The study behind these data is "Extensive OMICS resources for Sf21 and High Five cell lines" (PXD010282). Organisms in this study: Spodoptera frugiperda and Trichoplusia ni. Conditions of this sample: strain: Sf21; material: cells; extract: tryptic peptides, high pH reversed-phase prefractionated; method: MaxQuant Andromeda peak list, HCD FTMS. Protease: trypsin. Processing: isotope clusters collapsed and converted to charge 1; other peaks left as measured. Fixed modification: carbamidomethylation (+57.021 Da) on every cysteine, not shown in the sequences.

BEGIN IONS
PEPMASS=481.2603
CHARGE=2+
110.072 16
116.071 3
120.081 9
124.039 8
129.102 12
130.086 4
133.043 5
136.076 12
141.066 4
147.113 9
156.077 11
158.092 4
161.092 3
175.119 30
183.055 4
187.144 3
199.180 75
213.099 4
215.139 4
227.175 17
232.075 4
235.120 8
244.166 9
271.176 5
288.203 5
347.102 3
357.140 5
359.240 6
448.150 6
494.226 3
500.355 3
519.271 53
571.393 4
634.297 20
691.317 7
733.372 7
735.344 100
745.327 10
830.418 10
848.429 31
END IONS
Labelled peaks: 175.119 (y1+ +R) | 288.203 (y2+ +I) | 359.240 (y3+ +A) | 519.271 (y4+ +C) | 634.297 (y5+ +D) | 735.344 (y6+ +T) | 848.429 (y7+ +L) | 227.175 (b2+ +IL) | 158.092 (y1-NH3+) | 271.176 (y2-NH3+) | 830.418 (y7-H2O+) | 199.180 (a2+) | 187.144 (internal-LT-CO) | 215.139 (internal-LT) | 232.075 (internal-CA) | 347.102 (internal-DCA) | 448.150 (internal-TDCA) | 133.043 (imm. C(cam))
Possible peptides:
#1 ILTDCAIR (0.99)
Modified residues: only the fixed ones | Formula: C40H72N12O13S | Calculated mass: 960.5063 Da | Bonds covered: 7 of 7 | Measured neutral mass: 960.506 Da